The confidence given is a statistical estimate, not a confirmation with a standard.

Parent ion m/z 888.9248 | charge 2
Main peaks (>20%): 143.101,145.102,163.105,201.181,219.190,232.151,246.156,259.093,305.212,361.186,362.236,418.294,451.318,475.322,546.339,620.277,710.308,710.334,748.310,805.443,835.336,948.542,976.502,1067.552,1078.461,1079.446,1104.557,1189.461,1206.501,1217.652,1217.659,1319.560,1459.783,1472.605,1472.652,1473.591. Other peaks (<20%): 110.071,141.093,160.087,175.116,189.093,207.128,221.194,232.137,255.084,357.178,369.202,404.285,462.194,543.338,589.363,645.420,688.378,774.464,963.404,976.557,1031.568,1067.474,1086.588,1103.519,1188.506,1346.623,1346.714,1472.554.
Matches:
1) (itraq8)-GLNSEFDSFDDAR (high, 99%)
Bond coverage: 8 of 12 | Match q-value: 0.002 | Measured neutral mass: 1775.835 Da | Cleavage: one end was not made by the enzyme | Residues the ladder does not order: S4-E5, F6-D7, S8-D10
Assignments:
mz,ion
175.116,y1
246.156,y2
305.212,whole tag
361.186,y3
362.236,b1
475.322,b2
589.363,b3
710.308,y6
805.443,b5
1067.552,b7

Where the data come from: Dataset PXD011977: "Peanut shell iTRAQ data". This sample is of Arachis hypogaea origin. Conditions of this sample: run type: fraction series; material: shell; extract: high-pH reversed-phase peptide fraction; itraq channels: mixed treatment conditions. The sample was digested using trypsin. Acquisition instrument: TripleTOF 5600.